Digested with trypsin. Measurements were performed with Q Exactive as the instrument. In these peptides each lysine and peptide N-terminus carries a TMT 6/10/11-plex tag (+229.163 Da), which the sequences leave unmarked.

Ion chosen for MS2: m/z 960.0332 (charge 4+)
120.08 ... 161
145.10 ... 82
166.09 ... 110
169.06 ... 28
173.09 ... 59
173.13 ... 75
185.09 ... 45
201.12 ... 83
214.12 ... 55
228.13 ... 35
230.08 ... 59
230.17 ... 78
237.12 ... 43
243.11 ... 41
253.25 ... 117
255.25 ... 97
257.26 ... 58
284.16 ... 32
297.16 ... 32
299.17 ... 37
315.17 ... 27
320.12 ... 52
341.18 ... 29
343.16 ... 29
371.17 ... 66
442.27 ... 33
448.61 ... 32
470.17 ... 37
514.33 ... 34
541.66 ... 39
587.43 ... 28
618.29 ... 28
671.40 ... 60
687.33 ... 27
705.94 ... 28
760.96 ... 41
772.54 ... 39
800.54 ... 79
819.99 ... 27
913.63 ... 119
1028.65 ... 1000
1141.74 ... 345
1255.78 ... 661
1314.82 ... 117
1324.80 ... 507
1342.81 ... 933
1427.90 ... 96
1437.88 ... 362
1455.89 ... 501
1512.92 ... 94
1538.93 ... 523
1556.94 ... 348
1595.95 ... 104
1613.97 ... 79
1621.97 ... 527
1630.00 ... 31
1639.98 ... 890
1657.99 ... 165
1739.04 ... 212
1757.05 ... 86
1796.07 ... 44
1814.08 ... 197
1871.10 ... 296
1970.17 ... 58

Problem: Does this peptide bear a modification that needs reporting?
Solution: No, none to report.

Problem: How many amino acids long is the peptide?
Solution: Residue count: 33.

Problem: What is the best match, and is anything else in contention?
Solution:
1. KNVLDINSLTTVGGVIGQGFDILGSTVDNLTAF, high, 99%

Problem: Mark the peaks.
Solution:
1028.65  b_5+
1342.81  b_8+
1639.98  b_11-H2O+
1255.78  b_7+
1538.93  b_10-H2O+
1324.80  b_8-H2O+
1455.89  b_9+
1437.88  b_9-H2O+
1556.94  b_10+
1141.74  b_6+
1871.10  b_14+
1739.04  b_12-H2O+
1814.08  b_13+
1657.99  b_11+
120.08  Imm-F
913.63  b_4+
1314.82  a_8+
166.09  y_1+
1427.90  a_9+
1757.05  b_12+
201.12  internal-SL
145.10  internal-TA-CO
800.54  b_3+
230.17  whole tag
173.13  internal-SL-CO
230.08  internal-DN
173.09  internal-TA
1970.17  b_15+
214.12  internal-NV
320.12  internal-GFD
1796.07  b_13-H2O+
237.12  y_2+
243.11  internal-GQG
772.54  a_3+
299.17  internal-IGQ
228.13  internal-IN
297.16  internal-INS-H2O
1630.00  a_11+
343.16  internal-DIN
587.43  b_1+
315.17  internal-INS

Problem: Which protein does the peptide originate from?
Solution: Seed linoleate 9S-lipoxygenase-3 (LOX1.3, P09918, Pisum sativum), residues 24 to 56; it is shared, with other genes numbering 1.

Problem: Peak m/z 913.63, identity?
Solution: m/z 913.63 is assigned as b_4+, that is, the first 4 residues (KNVL), charge 1+.